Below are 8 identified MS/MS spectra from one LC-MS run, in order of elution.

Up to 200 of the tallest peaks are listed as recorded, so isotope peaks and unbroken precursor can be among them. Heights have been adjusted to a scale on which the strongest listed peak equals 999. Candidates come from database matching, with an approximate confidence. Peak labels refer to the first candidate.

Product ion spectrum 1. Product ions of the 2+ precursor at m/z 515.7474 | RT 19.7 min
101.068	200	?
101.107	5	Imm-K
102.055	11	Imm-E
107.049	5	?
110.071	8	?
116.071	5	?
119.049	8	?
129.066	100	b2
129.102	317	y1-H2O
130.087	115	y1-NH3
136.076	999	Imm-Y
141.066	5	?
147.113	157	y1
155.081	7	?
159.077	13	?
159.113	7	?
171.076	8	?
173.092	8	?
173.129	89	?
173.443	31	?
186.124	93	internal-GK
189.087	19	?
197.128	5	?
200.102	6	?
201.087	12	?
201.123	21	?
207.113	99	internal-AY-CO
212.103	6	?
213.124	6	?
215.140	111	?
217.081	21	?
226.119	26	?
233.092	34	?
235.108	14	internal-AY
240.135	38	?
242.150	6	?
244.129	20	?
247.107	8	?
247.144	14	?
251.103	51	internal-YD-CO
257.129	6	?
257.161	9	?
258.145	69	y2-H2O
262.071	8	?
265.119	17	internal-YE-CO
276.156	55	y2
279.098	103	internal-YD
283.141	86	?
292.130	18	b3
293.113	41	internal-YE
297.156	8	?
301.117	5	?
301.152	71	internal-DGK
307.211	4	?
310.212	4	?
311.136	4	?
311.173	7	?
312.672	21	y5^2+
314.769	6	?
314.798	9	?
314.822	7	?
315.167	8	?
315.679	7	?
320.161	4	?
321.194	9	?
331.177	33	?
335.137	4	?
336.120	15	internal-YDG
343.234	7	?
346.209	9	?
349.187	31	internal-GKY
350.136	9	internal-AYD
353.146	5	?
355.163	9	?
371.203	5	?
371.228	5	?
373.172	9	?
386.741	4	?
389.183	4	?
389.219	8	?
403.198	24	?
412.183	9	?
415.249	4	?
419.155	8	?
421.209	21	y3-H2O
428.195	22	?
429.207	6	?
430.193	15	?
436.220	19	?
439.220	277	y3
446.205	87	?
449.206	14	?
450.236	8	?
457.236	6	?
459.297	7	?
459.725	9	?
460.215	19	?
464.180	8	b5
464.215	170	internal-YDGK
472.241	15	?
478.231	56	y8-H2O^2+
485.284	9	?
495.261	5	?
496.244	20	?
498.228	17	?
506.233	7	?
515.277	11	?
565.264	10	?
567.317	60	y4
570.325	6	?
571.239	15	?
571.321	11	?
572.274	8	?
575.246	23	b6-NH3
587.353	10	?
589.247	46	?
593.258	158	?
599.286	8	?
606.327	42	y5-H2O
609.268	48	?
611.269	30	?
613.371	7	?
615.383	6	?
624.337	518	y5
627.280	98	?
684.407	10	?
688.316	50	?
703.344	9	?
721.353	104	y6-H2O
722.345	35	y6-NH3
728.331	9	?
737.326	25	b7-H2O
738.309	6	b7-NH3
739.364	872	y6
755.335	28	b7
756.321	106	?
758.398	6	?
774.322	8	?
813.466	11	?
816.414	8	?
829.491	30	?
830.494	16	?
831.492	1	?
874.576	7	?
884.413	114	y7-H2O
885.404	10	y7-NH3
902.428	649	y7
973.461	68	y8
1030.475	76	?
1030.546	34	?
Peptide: GAYDGKYEK
Posterior probability: 99%
Also possible: none
Calculated mass: 1029.4767 Da
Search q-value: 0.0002
Organism: Homo sapiens
Order taken from the database: none

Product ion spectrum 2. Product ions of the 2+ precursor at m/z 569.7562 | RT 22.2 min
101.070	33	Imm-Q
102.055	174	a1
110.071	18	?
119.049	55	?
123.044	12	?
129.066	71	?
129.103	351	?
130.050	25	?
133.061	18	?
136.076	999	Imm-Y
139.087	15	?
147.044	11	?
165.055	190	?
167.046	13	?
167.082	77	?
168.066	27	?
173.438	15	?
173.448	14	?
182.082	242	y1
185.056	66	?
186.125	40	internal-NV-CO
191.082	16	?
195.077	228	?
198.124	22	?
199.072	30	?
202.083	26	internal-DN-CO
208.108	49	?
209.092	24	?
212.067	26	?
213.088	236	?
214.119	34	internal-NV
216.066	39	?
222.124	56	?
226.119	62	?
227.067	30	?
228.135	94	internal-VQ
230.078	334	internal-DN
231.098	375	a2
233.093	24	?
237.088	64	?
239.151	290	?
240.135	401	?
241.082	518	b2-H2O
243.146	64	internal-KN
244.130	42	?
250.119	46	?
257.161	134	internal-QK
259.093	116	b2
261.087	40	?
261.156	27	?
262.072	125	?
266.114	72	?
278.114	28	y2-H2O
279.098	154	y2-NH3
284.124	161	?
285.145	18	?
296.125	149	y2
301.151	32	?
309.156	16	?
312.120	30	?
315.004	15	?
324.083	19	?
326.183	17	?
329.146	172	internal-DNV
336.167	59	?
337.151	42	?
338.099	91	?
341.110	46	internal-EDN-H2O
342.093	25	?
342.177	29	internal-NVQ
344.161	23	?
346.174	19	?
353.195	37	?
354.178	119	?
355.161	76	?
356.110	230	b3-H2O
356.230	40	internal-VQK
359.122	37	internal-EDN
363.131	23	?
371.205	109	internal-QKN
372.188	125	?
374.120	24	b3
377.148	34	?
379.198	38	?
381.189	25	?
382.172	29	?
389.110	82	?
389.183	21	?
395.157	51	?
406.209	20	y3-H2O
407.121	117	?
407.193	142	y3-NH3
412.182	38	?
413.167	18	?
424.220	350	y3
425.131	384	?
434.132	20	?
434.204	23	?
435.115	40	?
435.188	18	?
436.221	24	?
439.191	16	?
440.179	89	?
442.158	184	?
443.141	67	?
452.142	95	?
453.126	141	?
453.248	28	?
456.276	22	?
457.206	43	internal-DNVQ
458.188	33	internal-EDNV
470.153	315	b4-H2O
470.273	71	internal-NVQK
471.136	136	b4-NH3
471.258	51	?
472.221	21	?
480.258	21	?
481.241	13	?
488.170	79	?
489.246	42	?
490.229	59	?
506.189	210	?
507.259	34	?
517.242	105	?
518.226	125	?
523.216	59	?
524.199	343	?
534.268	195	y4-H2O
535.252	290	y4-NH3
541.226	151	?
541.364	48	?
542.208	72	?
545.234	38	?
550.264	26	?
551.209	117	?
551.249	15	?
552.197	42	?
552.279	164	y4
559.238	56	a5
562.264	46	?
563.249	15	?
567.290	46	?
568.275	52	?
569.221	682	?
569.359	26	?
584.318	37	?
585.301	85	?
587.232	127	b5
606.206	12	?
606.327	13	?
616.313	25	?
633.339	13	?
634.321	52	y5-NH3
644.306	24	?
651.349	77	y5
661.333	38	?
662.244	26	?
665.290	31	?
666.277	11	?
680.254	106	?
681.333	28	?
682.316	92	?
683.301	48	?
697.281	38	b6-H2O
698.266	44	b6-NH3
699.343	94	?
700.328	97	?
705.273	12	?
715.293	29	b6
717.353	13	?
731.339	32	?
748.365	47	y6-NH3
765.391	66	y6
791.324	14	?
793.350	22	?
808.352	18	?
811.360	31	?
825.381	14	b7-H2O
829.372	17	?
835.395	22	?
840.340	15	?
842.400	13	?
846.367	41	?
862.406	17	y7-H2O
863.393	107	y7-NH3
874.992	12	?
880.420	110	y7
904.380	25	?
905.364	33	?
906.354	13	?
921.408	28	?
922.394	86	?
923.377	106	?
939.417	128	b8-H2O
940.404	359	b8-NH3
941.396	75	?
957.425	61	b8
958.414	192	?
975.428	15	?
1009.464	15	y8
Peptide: EEDNVQKNY
Posterior probability: 99%
Also possible: none
Calculated mass: 1137.4938 Da
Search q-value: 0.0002
Organism: Homo sapiens
Order taken from the database: none

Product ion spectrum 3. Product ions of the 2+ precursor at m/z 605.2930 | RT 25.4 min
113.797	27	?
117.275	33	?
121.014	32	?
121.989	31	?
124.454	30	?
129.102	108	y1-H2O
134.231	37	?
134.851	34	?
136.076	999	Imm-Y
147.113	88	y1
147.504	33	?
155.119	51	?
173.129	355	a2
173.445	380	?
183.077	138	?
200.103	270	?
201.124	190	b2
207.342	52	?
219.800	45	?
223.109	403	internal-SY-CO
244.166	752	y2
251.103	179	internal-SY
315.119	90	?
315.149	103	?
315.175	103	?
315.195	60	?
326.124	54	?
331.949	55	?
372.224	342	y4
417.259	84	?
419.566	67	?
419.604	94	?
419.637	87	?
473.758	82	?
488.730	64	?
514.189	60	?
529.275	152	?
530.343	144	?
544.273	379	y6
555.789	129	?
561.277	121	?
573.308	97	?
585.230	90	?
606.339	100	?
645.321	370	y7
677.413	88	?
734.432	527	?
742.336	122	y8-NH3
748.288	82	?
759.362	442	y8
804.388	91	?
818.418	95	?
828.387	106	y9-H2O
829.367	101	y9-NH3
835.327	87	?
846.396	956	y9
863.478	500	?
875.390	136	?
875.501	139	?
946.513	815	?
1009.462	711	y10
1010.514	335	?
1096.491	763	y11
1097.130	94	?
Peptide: ISYSNTGDGAPK
Posterior probability: 99%
Also possible: none
Calculated mass: 1208.5673 Da
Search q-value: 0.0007
Organism: Homo sapiens
Order taken from the database: G7-D8, G9-A10
Further peaks fit a co-eluting peptide: AQM(+15.99)EGFLNRK [z=2] - b2 (200.103), y3 (417.259), y4 (530.343), y5 (677.413), y6 (734.432), y7 (863.478), y8 (1010.514)

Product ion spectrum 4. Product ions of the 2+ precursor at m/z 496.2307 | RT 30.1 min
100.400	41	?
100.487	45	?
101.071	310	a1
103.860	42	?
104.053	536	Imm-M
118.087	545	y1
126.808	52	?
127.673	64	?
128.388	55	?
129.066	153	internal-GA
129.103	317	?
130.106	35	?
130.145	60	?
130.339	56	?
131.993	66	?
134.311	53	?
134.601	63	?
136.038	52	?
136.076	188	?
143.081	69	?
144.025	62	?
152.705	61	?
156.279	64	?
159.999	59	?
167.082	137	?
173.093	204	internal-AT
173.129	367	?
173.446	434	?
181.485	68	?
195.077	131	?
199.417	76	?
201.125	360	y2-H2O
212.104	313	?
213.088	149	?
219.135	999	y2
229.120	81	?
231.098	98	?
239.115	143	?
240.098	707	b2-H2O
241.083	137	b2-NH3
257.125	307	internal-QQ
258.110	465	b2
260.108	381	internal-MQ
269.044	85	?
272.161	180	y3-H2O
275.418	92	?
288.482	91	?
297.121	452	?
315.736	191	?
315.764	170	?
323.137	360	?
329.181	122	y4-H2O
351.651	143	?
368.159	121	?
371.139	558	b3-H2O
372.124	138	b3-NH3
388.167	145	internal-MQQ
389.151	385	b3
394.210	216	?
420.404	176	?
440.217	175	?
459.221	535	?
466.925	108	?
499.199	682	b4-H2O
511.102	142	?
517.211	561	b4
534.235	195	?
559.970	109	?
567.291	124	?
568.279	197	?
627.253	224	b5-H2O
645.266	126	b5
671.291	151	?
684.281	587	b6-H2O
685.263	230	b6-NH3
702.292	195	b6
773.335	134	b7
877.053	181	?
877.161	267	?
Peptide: QEMQQGATV
Posterior probability: 99%
Also possible: none
Calculated mass: 990.4440 Da
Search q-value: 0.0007
Organism: Homo sapiens
Order taken from the database: Q1-E2

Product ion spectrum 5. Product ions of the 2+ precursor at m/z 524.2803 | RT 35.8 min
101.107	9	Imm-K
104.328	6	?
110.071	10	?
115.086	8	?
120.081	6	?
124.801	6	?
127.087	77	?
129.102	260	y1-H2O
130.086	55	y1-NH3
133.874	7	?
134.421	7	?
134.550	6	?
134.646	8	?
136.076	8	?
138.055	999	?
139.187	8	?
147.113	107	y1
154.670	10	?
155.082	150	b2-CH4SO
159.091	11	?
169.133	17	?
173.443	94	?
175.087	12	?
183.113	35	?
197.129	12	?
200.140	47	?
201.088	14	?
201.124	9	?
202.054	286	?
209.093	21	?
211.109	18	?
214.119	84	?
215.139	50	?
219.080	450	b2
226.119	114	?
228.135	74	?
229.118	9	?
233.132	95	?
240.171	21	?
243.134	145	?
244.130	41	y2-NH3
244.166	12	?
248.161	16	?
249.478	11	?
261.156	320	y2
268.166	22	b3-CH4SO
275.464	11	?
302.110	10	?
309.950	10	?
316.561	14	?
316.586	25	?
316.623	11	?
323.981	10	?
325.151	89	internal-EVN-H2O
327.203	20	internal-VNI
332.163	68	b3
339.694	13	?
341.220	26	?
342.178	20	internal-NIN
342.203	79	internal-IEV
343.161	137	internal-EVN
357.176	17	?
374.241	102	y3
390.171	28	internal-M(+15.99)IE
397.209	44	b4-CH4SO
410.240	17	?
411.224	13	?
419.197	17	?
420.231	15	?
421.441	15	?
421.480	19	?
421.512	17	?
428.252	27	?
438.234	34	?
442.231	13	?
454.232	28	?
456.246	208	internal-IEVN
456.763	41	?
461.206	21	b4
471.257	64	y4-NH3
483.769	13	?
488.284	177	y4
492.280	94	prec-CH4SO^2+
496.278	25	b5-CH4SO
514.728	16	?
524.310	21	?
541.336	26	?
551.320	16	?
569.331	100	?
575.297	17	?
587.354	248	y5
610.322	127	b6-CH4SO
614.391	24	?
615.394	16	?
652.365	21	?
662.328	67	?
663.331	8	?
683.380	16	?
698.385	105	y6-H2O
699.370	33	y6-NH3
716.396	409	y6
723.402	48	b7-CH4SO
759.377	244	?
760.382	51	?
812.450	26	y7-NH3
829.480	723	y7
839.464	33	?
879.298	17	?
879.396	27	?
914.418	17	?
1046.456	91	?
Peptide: AM(+15.99)IEVNINK
Posterior probability: 99%
Also possible: none
Calculated mass: 1046.5430 Da
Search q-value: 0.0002
Organism: Homo sapiens
Order taken from the database: A1-M2

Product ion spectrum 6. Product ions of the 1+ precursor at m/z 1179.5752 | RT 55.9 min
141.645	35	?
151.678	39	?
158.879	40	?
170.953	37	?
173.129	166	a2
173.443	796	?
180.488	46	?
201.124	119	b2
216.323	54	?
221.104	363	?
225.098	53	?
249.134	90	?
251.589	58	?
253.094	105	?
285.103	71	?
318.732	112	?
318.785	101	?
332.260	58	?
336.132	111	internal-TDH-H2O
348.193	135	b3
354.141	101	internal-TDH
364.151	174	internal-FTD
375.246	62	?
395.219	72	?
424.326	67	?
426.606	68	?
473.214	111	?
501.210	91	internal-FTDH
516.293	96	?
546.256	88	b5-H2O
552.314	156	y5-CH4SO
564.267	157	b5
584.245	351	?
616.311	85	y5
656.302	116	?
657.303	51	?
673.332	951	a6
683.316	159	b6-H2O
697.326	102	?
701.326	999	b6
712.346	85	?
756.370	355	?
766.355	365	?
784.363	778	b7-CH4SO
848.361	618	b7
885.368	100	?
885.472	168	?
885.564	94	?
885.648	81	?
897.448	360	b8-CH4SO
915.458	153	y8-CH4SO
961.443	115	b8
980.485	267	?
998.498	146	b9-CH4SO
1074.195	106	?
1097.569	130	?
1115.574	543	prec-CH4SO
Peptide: TVFTDHM(+15.99)LTV
Posterior probability: 99%
Also possible: none
Calculated mass: 1178.5642 Da
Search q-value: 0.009
Organism: Homo sapiens
Order taken from the database: T1-V2, T4-D5, T9-V10

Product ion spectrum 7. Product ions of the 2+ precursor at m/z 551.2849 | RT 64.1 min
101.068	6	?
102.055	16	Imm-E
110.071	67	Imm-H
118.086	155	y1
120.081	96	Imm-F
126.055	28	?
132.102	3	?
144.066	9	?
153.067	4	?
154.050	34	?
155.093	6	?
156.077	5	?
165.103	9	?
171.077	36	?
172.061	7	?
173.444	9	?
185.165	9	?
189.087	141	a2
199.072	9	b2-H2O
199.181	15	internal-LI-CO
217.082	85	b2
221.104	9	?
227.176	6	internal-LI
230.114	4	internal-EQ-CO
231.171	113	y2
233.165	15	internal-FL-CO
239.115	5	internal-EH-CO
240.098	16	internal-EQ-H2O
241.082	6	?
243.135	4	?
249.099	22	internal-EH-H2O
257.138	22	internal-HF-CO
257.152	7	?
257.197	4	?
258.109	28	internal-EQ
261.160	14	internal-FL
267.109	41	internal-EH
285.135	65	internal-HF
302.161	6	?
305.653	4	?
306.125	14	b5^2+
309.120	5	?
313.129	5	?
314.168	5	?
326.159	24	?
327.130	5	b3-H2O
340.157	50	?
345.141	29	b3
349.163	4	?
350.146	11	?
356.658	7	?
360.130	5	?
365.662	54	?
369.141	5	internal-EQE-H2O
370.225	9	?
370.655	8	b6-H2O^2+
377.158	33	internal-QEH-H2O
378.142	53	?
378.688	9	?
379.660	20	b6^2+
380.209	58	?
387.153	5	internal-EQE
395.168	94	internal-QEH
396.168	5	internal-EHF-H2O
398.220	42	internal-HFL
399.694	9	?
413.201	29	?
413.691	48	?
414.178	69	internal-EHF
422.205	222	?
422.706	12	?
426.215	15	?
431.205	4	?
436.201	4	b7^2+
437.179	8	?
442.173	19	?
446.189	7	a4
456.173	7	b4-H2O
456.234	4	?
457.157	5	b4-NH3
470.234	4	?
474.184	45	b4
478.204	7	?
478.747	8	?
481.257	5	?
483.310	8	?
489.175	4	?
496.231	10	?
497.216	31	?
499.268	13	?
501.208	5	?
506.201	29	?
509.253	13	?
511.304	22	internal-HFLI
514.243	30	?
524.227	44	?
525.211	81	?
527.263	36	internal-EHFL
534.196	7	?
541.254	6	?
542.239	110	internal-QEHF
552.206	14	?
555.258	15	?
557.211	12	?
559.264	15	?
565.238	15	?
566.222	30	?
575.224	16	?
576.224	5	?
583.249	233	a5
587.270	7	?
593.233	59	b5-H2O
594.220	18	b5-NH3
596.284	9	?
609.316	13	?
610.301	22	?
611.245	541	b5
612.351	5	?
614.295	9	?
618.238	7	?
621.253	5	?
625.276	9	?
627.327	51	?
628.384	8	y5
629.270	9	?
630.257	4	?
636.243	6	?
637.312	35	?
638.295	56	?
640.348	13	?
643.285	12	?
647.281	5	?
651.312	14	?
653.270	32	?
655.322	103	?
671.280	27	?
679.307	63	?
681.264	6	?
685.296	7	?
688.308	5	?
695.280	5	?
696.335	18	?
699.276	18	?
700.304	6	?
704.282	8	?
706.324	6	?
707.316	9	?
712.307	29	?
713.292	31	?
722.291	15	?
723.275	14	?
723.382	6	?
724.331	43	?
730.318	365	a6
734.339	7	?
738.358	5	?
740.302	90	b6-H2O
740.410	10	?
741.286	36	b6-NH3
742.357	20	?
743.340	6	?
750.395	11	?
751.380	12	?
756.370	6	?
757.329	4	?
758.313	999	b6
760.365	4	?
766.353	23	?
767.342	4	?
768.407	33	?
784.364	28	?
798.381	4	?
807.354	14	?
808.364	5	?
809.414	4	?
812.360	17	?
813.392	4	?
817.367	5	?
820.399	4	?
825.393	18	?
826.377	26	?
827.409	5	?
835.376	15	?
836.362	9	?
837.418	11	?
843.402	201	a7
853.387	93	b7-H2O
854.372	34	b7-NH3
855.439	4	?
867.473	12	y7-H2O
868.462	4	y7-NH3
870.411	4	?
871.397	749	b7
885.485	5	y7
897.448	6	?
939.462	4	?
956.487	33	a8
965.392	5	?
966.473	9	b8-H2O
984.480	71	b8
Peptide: SEQEHFLIV
Posterior probability: 99%
Also possible: none
Calculated mass: 1100.5502 Da
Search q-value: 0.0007
Organism: Homo sapiens
Order taken from the database: S1-E2

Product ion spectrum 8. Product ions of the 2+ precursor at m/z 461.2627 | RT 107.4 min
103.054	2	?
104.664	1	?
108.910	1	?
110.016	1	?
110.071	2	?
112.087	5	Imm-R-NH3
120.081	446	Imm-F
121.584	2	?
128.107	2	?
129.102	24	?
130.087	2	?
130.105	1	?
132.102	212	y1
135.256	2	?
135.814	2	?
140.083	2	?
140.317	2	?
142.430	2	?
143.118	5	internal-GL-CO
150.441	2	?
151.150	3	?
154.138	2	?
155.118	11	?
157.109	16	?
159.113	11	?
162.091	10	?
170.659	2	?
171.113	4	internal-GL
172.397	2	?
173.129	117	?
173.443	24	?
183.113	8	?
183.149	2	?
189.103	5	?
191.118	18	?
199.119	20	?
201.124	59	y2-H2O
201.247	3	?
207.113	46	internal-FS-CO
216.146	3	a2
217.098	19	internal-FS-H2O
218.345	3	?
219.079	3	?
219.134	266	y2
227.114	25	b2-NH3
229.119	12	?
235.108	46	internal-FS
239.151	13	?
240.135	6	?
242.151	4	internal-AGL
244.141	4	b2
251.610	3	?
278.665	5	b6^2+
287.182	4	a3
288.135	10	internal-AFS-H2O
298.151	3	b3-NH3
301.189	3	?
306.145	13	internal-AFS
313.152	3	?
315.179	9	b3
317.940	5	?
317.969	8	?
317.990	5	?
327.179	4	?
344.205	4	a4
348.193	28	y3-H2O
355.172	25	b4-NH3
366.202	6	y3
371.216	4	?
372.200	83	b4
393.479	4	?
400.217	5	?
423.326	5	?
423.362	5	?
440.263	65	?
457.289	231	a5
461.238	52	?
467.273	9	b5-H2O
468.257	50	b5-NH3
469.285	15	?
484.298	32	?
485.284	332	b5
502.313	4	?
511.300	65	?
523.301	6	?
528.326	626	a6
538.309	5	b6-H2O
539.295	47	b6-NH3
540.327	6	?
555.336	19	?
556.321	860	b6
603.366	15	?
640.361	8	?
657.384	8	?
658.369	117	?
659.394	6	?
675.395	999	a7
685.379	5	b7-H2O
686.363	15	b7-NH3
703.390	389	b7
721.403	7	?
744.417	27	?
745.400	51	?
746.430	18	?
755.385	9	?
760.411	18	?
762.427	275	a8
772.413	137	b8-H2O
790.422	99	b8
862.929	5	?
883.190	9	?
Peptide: RSAGLAFSL
Posterior probability: 98%
Also possible: none
Calculated mass: 920.5080 Da
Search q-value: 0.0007
Organism: Homo sapiens
Order taken from the database: R1-S2

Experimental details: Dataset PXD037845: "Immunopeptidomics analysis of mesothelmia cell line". This sample is of Homo sapiens origin. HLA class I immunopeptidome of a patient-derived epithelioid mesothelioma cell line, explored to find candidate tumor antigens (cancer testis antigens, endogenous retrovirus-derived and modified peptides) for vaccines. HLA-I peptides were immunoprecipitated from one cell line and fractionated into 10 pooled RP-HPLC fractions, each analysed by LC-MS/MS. Keep in mind that nobody digested this sample with a protease before measuring it. Spectrometer: Orbitrap Fusion.